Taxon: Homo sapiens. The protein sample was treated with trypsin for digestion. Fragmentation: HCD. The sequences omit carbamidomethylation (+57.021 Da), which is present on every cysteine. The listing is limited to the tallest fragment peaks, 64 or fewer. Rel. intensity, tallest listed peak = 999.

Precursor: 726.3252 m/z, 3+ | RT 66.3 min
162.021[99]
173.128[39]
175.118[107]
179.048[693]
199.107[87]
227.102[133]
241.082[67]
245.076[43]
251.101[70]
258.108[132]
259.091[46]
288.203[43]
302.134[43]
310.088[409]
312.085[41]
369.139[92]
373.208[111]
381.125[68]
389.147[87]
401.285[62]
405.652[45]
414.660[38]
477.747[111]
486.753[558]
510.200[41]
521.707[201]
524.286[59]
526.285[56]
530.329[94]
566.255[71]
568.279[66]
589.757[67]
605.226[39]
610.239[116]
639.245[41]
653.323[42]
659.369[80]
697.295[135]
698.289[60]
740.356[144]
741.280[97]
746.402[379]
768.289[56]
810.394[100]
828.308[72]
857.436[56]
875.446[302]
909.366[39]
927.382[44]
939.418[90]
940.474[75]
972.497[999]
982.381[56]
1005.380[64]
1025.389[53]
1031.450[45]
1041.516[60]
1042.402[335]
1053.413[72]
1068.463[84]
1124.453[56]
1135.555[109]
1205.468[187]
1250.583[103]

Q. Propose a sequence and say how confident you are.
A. SPCHQMSVDYPESEEILR [very high]

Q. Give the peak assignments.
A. 175.12 -> y1 | 288.20 -> y2 | 401.29 -> y3 | 530.33 -> y4 | 659.37 -> y5 | 746.40 -> y6 | 875.45 -> y7 | 972.50 -> y8 | 486.75 -> y8^2+ | 1135.56 -> y9 | 568.28 -> y9^2+ | 1250.58 -> y10 | 610.24 -> b5 | 741.28 -> b6 | 828.31 -> b7 | 414.66 -> b7^2+ | 927.38 -> b8 | 1042.40 -> b9 | 521.71 -> b9^2+ | 1205.47 -> b10 | 857.44 -> y7-H2O | 477.75 -> y8-H2O^2+ | 405.65 -> b7-H2O^2+ | 909.37 -> b8-H2O | 1025.39 -> b9-NH3 | 199.11 -> internal-PE-CO | 227.10 -> internal-PE | 241.08 -> internal-EE-H2O | 259.09 -> internal-EE | 302.13 -> internal-SVD

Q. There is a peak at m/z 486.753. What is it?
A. It is y8^2+ at m/z 486.753: the last 8 residues (PESEEILR), charge 2+.

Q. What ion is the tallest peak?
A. For m/z 972.497, the assignment is y8: the last 8 residues (PESEEILR), charge 1+.

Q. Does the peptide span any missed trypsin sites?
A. There are none.

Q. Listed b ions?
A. b5, b6, b7, b8, b9 and b10.